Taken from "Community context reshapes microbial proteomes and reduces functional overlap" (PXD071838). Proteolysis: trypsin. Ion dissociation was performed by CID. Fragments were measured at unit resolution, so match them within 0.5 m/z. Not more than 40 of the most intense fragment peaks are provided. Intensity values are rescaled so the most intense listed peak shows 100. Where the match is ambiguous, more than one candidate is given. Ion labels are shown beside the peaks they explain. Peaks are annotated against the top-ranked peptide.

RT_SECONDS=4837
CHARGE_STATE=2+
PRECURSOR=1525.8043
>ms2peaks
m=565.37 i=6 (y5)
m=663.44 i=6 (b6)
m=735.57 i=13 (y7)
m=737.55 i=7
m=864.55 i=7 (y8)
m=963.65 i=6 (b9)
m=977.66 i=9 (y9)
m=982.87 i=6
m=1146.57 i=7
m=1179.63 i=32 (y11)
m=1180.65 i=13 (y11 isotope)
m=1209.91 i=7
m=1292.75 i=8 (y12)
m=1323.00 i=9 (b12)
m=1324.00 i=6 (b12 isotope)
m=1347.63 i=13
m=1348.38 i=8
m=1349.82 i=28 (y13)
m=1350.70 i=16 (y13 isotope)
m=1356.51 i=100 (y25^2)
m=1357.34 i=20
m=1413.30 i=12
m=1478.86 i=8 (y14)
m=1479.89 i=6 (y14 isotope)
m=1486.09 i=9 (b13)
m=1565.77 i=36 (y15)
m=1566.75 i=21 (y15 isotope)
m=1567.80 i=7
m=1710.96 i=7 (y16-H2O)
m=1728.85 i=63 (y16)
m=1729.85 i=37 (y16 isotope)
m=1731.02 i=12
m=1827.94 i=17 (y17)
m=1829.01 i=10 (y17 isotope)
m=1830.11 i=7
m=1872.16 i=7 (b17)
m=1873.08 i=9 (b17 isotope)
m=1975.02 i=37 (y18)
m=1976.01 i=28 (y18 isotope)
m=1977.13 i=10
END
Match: ILIPLINEGIFVYSEGISDIEGIDTAMK
Probability correct: 0.99
Formula: C139H224N30O44S
Calculated monoisotopic mass: 3049.5933 Da
Bonds covered: 15 of 27
Residues the ladder does not order: P4-I6, N7-G9, S18-D19, G22-I23, D24-K28